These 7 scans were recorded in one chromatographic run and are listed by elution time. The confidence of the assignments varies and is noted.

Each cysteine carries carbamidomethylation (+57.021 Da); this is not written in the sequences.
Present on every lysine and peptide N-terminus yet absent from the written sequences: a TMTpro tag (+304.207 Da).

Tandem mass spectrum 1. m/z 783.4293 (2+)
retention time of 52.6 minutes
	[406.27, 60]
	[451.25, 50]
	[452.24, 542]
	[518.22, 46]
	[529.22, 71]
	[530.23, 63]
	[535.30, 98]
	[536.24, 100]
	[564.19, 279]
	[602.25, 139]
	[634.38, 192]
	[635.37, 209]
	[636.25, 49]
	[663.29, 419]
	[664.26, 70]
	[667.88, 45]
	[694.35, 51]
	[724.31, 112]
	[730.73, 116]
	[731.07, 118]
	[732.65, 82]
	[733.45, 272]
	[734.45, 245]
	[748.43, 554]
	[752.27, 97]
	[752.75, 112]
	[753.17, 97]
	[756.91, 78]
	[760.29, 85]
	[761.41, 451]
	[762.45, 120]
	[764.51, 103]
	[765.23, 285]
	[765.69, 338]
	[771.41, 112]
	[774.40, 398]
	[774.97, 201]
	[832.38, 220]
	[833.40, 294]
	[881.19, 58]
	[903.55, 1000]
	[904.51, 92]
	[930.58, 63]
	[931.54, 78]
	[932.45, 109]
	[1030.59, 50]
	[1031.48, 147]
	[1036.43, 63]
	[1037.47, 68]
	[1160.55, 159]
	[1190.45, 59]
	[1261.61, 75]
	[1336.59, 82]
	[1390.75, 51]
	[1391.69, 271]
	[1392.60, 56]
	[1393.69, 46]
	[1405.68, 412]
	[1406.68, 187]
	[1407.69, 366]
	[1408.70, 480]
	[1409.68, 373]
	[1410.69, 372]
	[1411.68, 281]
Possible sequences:
1) TEVVPVTTSGDR at M+1 (fair, 80%)
Precursor neutral mass: 1564.844 Da (M+1 peak)
Explained peaks: y8 at 832.38; y9 at 931.54; b1 at 406.27; b3 at 634.38; b4 at 733.45; b11 at 1390.75; b2 or y5 at 535.30; precursor-H2O²⁺ at 774.40

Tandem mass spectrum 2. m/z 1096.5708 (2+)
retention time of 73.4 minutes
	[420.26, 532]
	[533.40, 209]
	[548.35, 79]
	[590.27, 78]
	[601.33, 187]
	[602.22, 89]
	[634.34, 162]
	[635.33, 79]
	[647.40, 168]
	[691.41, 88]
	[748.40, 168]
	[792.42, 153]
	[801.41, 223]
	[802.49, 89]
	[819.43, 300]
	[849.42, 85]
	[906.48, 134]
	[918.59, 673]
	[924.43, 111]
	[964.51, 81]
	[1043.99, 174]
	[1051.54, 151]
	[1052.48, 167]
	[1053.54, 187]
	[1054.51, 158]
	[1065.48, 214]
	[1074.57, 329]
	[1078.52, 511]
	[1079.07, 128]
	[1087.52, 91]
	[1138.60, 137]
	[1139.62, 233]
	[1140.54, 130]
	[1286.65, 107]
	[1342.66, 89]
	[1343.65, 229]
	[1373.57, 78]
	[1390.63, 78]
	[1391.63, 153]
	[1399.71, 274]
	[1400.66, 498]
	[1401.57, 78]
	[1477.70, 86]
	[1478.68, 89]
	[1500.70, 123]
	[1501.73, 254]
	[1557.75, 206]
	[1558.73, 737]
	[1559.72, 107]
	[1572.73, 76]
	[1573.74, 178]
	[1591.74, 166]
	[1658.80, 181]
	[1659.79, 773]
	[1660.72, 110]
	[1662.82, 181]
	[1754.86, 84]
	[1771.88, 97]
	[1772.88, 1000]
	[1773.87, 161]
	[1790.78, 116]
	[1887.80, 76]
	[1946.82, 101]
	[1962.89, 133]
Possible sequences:
1) DITGTGGFSSYSIAQGVAR at M+1 (firm, 98%)
Molecular formula: C89[13C]7H152N24[15N]2O32 | Monoisotopic mass: 2190.1242 Da | Intensity explained: 42% | Cleavages seen: 13 of 18 | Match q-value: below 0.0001 | Precursor neutral mass: 2191.127 Da (M+1 peak)
Explained peaks: y6 at 601.33; y8 at 801.41; y9 at 964.51; y10 at 1051.54; y11 at 1138.60; y13 at 1342.66; y14 at 1399.71; y15 at 1500.70; y16 at 1557.75; y17 at 1658.80; b1 at 420.26; b2 at 533.40; b3 at 634.34; b4 at 691.41; b5 at 792.42; b6 at 849.42; b7 at 906.48; b8 at 1053.54; b11 at 1390.63; b12 at 1477.70; y18-NH3 at 1754.86; b11-NH3 at 1373.57; b13-H2O at 1572.73; b15-NH3 at 1772.88; y18 or b15-H2O at 1771.88; y6+i at 602.22; b3+i at 635.33; y8+i at 802.49; b8+i at 1054.51; b12+i at 1478.68; b15-NH3+i at 1773.87

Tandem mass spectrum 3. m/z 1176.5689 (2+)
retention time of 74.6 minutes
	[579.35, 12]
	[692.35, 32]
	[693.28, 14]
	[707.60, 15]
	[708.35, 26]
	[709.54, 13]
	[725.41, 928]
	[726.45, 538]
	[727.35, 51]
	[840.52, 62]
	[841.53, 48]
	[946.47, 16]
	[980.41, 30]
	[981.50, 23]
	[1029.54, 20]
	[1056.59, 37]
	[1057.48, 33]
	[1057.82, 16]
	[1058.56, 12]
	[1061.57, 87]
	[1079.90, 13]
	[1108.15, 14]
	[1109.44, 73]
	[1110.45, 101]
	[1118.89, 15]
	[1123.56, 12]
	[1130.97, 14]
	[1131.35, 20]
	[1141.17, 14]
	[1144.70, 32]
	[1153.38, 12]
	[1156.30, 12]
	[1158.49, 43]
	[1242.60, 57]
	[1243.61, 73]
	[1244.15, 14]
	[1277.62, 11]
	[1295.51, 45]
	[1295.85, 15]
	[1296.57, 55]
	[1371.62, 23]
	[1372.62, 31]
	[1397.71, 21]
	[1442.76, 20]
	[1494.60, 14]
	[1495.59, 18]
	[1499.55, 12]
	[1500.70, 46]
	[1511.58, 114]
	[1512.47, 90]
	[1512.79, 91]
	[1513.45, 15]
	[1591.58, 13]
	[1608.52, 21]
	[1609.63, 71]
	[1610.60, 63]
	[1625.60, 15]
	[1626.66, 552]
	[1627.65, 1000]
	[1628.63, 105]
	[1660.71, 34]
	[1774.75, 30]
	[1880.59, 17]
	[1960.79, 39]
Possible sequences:
1) SWNCGAEGETDDPGVLALR at M+1 (fair, 65%)
2) SWN[+0.9840]CGAEGETDDPGVLALR (speculative, 20%)
Precursor neutral mass: 2351.123 Da (M+1 peak)
Explained peaks (first sequence): y7 at 725.41; y8 at 840.52; y10 at 1056.59; y12 at 1242.60; y13 at 1371.62; b3 at 692.35; b6 at 980.41; b7 at 1109.44; b9 at 1295.51; b11 at 1511.58; b12 at 1626.66; y7-NH3 at 708.35; b12-H2O at 1608.52; b12-NH3 at 1609.63; b3+i at 693.28; y7-NH3+i at 709.54; y7+i at 726.45; b6+i at 981.50; b11+i at 1512.47; b12-NH3+i at 1610.60

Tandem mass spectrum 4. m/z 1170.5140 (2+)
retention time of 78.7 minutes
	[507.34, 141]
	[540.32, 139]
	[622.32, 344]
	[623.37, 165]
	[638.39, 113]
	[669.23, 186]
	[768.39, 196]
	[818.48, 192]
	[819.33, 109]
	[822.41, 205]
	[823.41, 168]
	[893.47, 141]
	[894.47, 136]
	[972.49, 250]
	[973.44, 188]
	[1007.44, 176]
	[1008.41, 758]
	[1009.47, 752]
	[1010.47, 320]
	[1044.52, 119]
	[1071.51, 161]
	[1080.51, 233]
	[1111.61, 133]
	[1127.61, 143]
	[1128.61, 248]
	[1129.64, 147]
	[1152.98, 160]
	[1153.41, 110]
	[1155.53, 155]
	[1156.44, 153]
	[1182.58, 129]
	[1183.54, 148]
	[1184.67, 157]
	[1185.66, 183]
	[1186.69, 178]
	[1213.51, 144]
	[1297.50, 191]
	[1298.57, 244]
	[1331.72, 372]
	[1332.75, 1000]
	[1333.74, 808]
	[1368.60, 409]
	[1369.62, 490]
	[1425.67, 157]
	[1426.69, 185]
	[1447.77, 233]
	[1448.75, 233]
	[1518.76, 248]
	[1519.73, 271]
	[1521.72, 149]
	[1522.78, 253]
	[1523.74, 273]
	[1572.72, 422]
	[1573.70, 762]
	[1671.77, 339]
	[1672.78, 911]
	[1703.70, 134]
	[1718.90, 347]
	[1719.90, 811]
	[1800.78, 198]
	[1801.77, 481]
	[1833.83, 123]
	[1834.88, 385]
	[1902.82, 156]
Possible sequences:
1) DAFGADDDADAGFVETEQY (fair, 75%)
Precursor neutral mass: 2339.013 Da
Explained peaks: y4 at 540.32; y5 at 669.23; y6 at 768.39; y8 at 972.49; b3 at 638.39; b8 at 1111.61; b9 at 1182.58; b10 at 1297.50; b11 at 1368.60; b12 at 1425.67; b13 at 1572.72; b14 at 1671.77; b15 at 1800.78; y18-H2O at 1902.82; y8+i at 973.44

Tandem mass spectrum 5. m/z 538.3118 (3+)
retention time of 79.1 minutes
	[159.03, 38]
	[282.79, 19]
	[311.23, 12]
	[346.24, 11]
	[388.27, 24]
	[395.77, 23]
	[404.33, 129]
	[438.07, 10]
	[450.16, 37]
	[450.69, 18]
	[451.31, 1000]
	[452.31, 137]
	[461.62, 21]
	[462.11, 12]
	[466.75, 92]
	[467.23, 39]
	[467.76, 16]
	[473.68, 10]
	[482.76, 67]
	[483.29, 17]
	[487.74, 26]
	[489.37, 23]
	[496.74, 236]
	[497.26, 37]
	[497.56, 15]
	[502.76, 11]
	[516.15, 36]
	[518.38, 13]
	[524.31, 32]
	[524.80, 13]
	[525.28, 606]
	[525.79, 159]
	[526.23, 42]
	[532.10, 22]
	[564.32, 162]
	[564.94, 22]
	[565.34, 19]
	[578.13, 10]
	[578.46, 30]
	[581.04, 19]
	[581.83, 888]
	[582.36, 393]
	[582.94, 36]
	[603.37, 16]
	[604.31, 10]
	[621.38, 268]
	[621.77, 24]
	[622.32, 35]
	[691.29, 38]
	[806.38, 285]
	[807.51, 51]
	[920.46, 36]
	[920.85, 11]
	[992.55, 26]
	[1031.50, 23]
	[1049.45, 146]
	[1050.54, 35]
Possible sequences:
1) N[+0.9840]GTLDWGLK (good, 95%)
Molecular formula: C61[13C]14H119N13[15N]4O21 | Monoisotopic mass: 1611.9118 Da | Intensity explained: 73% | Cleavages seen: 5 of 8 | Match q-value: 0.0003 | Precursor neutral mass: 1611.914 Da
Explained peaks: y1 at 451.31; y2 at 564.32; y3 at 621.38; y4²⁺ at 404.33; y5²⁺ at 461.62; b4 at 691.29; b5 at 806.38; b6 at 992.55; b6²⁺ at 496.74; b7 at 1049.45; b7²⁺ at 525.28; b8²⁺ at 581.83; b6-H2O²⁺ at 487.74; b7-H2O at 1031.50; imm W at 159.03; y1+i at 452.31; b7+i at 1050.54

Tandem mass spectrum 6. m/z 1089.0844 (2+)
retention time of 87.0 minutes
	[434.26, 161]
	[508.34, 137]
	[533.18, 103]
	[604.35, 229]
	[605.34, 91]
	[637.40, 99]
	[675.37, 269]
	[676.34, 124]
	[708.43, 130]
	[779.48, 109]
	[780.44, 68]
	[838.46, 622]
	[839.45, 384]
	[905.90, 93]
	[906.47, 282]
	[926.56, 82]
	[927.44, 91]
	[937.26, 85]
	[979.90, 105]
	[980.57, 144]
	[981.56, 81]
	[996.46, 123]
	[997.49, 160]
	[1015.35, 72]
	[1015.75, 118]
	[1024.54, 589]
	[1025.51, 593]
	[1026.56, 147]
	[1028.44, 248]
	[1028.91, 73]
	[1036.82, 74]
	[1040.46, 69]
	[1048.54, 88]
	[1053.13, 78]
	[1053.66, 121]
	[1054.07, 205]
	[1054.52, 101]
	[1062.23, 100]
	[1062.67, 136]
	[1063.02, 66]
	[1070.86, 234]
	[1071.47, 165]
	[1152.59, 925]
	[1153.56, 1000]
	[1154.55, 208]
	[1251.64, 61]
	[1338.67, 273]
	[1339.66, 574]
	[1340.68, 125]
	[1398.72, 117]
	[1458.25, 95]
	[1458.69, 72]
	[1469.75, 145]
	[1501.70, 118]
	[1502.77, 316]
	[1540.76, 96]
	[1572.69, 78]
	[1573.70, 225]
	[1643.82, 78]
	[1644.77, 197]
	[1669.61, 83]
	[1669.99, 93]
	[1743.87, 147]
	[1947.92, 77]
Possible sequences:
1) EVAAYWPEFAAEGK at M+1 (firm, 99%)
Molecular formula: C90[13C]14H152N18[15N]4O28 | Monoisotopic mass: 2175.1498 Da | Intensity explained: 39% | Cleavages seen: 11 of 13 | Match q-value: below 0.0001 | Precursor neutral mass: 2176.154 Da (M+1 peak)
Explained peaks: y2 at 508.34; y3 at 637.40; y4 at 708.43; y5 at 779.48; y6 at 926.56; y8 at 1152.59; y9 at 1338.67; y10 at 1501.70; y11 at 1572.69; y12 at 1643.82; b1 at 434.26; b2 at 533.18; b3 at 604.35; b4 at 675.37; b5 at 838.46; b6 at 1024.54; a6 at 996.46; b3+i at 605.34; b4+i at 676.34; y5+i at 780.44; b5+i at 839.45

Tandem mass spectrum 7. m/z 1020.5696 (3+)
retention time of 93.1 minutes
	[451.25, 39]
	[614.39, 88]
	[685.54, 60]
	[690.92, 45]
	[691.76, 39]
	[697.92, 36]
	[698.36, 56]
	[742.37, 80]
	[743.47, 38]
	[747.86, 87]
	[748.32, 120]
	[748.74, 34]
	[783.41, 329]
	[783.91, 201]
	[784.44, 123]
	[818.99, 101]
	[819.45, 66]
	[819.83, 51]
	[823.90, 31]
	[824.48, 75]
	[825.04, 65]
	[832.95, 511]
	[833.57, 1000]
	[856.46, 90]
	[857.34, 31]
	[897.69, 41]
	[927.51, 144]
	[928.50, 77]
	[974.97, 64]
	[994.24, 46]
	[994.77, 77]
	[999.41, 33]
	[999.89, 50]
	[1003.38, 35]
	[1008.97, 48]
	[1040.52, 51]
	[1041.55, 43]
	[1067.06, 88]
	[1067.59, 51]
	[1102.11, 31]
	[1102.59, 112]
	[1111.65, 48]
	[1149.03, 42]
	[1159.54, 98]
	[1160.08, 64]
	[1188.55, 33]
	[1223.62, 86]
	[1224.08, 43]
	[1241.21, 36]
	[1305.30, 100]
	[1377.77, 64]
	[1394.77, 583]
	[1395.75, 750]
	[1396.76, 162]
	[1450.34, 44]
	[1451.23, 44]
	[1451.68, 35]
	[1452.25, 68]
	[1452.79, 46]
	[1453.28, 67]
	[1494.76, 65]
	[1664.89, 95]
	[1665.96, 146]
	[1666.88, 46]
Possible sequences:
1) GPLLIVSGSHDN[+0.9840]AVPWALANGAYK (fair, 80%)
Precursor neutral mass: 3058.687 Da
Explained peaks: y1 at 451.25; y2 at 614.39; y4 at 742.37; y5 at 856.46; y6 at 927.51; y7 at 1040.52; y8 at 1111.65; y10 at 1394.77; y10²⁺ at 697.92; y12²⁺ at 783.41; b6 at 897.69; b11²⁺ at 690.92; b12²⁺ at 748.32; b13²⁺ at 783.91; b14 at 1665.96; b14²⁺ at 833.57; b16²⁺ at 974.97; b18²⁺ at 1067.06; b19²⁺ at 1102.59; b20²⁺ at 1159.54; b22²⁺ at 1223.62; b23²⁺ at 1305.30; y10-NH3 at 1377.77; y4+i at 743.47; y5+i at 857.34; y6+i at 928.50; b14+i at 1666.88

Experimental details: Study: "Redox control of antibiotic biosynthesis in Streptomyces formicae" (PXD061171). The sample was prepared from Streptomyces formicae. Proteolytic enzyme: trypsin. MS/MS on Orbitrap Eclipse, fragmentation by CID. Fragment tolerance: 0.5 m/z.